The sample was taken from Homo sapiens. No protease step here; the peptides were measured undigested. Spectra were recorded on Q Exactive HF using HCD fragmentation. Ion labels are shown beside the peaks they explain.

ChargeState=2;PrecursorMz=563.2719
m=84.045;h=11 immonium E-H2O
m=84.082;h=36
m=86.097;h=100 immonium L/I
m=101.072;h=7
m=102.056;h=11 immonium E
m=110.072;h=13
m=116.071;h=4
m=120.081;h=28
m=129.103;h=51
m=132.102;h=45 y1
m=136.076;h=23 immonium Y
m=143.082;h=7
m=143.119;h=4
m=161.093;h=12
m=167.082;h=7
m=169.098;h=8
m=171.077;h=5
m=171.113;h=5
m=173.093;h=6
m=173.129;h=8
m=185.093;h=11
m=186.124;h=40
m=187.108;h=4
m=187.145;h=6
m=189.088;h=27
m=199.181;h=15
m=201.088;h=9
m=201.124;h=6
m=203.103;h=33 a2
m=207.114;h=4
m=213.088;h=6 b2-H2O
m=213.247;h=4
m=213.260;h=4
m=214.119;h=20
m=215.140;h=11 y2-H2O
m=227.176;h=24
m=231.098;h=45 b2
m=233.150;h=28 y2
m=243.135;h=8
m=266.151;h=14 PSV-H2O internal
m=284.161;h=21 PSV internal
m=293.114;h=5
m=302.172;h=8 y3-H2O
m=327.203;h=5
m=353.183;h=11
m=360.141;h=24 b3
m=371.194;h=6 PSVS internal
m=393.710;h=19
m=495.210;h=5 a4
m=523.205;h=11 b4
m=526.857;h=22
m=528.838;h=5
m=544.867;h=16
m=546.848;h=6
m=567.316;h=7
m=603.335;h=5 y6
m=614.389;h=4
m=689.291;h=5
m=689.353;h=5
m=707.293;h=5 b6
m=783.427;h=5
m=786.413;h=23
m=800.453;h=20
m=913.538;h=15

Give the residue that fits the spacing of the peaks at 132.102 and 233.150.
gap=101.048; residue=threonine (T); residue mass=101.048

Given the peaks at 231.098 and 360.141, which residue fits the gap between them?
With a residue mass of 129.043, glutamate (E) matches the gap of 129.043.

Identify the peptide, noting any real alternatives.
TEEYPSVSTL [0.99]

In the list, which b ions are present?
b2, b3, b4 and b6.